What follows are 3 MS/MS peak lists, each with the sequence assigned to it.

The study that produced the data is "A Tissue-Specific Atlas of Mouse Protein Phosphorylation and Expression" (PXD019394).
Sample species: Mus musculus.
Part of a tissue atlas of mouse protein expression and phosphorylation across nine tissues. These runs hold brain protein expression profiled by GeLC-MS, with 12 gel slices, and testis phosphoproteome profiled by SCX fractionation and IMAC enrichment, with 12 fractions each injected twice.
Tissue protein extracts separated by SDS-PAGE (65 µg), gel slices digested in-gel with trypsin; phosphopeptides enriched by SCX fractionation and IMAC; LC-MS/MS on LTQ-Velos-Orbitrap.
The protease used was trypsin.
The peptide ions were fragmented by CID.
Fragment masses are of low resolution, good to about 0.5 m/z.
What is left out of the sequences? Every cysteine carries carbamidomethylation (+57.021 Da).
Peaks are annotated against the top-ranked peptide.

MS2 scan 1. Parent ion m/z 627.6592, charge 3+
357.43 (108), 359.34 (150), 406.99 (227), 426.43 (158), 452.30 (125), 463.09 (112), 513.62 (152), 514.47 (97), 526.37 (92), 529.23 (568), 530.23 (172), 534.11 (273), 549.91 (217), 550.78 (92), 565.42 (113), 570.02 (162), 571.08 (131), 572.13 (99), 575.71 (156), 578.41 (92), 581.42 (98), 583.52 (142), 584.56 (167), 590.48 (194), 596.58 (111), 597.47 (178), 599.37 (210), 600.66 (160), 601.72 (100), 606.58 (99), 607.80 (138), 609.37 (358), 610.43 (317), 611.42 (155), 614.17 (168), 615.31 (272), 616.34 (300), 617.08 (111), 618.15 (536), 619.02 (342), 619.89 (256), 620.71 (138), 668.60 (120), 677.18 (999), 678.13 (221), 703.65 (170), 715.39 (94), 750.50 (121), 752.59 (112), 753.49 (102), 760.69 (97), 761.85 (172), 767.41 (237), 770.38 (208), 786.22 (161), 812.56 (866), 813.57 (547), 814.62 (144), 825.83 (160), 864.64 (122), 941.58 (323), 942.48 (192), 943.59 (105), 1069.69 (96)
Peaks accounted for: {"y13++": 677.18, "y8+": 812.56, "b4+": 529.23, "y8+ isotope": 813.57, "b8+": 941.58, "b5+": 616.34, "y8++": 406.99, "b8+ isotope": 942.48, "b4+ isotope": 530.23, "b14++": 761.85, "y3+": 359.34, "b6++ or b9+++": 357.43, "b9+": 1069.69, "y7+": 715.39}
Likeliest peptide: REQDSPPMKPGALDAIR, 90%
Chemical formula: C79H133N25O26S | Matched intensity: 36% | Organism: Mus musculus | Stretches of unproven order: R1-D4, P6-M8, G11-D14, A15-R17

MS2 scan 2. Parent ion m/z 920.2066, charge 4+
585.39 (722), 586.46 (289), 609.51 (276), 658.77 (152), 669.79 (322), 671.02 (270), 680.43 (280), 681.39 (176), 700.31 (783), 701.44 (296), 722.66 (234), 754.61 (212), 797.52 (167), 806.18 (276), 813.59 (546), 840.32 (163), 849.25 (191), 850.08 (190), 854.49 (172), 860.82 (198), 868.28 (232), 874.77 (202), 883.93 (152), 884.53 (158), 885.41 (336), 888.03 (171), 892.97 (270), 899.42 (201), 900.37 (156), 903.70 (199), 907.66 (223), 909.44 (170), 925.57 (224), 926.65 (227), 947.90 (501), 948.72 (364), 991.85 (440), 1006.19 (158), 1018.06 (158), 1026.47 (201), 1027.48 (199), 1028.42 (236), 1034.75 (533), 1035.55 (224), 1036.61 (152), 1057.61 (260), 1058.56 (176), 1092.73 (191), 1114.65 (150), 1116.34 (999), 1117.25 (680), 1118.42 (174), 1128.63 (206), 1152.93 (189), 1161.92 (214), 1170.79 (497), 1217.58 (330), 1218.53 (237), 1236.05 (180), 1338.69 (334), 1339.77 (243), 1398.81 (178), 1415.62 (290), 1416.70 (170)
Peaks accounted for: {"y21++": 1116.34, "y6+": 700.31, "y5+": 585.39, "y7+": 813.59, "y20++": 1034.75, "y18++": 947.90, "b25++": 1170.79, "y12+": 1338.69, "y6+ isotope": 701.44, "y5+ isotope": 586.46, "b7+": 680.43, "b6+": 609.51, "b19++": 892.97, "y9+": 1057.61, "y12+ isotope": 1339.77, "b10+": 925.57, "y10+": 1128.63, "y9+ isotope": 1058.56, "b9+": 854.49}
Likeliest peptide: AEPTPLASSAPPAGSLYSSPVNSSAPLAEDIDPELAR, 90%
Chemical formula: C160H253N41O58 | Matched intensity: 43% | Organism: Mus musculus | Stretches of unproven order: A1-L6, P11-L16, P20-A25, P26-L27, E29-D30, P33-R37

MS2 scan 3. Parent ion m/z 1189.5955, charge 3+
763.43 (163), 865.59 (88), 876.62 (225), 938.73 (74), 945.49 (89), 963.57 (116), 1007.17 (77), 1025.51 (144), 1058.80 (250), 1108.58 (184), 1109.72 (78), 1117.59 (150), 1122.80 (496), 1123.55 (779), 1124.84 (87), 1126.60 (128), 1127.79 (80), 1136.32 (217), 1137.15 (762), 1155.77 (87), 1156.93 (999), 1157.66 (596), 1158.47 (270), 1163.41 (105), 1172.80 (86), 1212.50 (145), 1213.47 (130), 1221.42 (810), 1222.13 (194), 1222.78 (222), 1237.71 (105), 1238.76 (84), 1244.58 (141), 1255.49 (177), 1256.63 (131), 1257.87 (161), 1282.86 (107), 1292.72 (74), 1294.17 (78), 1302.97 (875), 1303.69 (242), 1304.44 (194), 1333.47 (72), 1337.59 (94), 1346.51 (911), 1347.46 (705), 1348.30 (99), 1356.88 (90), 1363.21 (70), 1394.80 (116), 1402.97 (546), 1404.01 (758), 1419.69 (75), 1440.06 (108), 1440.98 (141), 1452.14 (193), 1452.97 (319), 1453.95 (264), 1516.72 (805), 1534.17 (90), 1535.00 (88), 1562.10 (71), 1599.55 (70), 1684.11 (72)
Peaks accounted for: {"y20++": 1156.93, "y23++": 1346.51, "y22++": 1302.97, "y21++": 1221.42, "y12+": 1404.01, "y24++": 1402.97, "y18++": 1058.80, "b8+": 876.62, "y19++ or b10-H2O+": 1108.58, "b7+": 763.43, "y21-H2O++": 1212.50, "b18++": 1025.51, "b10+": 1126.60, "b9+": 963.57, "b11-H2O+": 1237.71, "y26++": 1534.17, "b11-H2O+ isotope": 1238.76, "b10+ isotope": 1127.79, "b22++": 1292.72}
Likeliest peptide: GGQEEYVLSYEPVNQQEVNYTRPVIILGPM[Oxidation]K, 90%
Chemical formula: C159H248N40O51S | Matched intensity: 42% | Organism: Mus musculus | Stretches of unproven order: G1-E5, Y6-V7, P12-V13, N14-V18, Y20-R22, P23-K31